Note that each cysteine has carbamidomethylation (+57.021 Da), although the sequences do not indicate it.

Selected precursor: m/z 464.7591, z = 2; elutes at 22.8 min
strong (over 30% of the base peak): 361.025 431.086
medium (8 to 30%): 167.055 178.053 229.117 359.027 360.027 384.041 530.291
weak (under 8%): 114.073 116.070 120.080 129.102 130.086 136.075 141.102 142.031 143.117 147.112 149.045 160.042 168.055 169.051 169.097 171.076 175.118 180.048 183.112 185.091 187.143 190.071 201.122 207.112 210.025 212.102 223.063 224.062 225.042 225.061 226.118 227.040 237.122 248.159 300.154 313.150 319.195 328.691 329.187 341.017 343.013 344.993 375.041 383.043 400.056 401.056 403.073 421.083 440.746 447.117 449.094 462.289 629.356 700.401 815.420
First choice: LDAVPNTAK
Assignment confidence: 90%
Mods: none; Molecular formula: C40H69N11O14; Calculated mass: 927.5025 Da; Order not fixed by the main ion series: P5-N6, T7-A8
Marked peaks: 147.112 = y1, 319.195 = y3, 530.291 = y5, 629.356 = y6, 700.401 = y7, 815.420 = y8, 229.117 = b2, 300.154 = b3, 129.102 = y1-H2O, 130.086 = y1-NH3, 201.122 = a2

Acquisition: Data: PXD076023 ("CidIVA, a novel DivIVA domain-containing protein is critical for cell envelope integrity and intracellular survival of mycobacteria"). Recorded for this sample: organism: Mycobacterium smegmatis; material: cell lysate immunoprecipitate; treatment: anti-FLAG pull-down; time: 12 h growth. Proteolysis was carried out with trypsin. Fragmentation was carried out by HCD, with orbitrap as the instrument.